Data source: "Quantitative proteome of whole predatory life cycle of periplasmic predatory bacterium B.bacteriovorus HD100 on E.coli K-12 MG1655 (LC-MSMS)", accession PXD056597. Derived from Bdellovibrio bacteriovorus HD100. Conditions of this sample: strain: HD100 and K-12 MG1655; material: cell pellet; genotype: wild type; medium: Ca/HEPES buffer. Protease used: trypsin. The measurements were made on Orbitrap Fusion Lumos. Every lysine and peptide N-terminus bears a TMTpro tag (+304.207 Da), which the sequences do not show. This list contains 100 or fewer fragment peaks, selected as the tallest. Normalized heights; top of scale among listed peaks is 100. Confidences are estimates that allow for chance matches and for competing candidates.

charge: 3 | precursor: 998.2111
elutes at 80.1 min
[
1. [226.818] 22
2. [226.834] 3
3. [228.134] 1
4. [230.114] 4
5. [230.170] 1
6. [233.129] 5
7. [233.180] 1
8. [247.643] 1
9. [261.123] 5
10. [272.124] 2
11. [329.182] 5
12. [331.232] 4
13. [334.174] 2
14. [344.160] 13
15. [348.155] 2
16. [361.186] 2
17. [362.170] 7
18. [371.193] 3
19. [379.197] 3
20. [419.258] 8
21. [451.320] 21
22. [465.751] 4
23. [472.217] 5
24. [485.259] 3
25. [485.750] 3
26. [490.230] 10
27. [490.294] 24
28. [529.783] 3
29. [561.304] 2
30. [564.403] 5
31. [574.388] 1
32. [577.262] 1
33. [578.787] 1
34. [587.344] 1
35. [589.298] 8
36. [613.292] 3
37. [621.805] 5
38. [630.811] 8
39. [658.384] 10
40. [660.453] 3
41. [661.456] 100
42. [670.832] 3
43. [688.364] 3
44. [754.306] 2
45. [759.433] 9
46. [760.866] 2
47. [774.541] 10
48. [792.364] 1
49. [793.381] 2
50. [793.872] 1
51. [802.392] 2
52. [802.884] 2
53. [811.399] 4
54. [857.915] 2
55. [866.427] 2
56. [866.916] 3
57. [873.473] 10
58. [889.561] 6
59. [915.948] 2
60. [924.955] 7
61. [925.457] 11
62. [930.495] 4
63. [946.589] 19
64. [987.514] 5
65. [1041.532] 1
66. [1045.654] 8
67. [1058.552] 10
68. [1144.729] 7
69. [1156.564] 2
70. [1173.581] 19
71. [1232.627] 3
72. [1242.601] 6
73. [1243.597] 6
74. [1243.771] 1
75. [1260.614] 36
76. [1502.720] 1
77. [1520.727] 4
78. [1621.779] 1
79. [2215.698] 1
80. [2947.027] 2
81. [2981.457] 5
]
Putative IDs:
1. NAPATNGGADSPYTQVVVGDIPLK | 99%
PTMs: only the fixed ones | Calculated mass: 2991.6162 Da | Matched intensity: 75% | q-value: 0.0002 | Protein: PilZ domain-containing protein (Bd0378, Q6MQT2) | Organism: Bdellovibrio bacteriovorus | Order not fixed by the main ion series: P12-Y13, Q15-V16
Marked peaks:
  228.134 internal-QV
  230.114 internal-TQ
  233.129 internal-PY-CO
  261.123 internal-PY
  272.124 internal-VGD
  329.182 internal-TQV
  331.232 y3++
  344.160 internal-PYT-H2O
  348.155 internal-SPY
  362.170 internal-PYT
  371.193 internal-VVGD
  419.258 b1
  451.320 y1
  490.230 internal-PYTQ
  490.294 b2
  564.403 y2
  587.344 b3
  589.298 internal-PYTQV
  658.384 b4
  661.456 y3
  688.364 internal-PYTQVV
  759.433 b5
  774.541 y4
  873.473 b6
  889.561 y5
  930.495 b7
  946.589 y6
  987.514 b8
  1041.532 b9-NH3
  1045.654 y7
  1058.552 b9
  1144.729 y8
  1156.564 b10-NH3
  1173.581 b10
  1242.601 b11-H2O
  1243.597 b11-NH3
  1260.614 b11
  1502.720 b13-H2O
  1520.727 b13
  1621.779 b14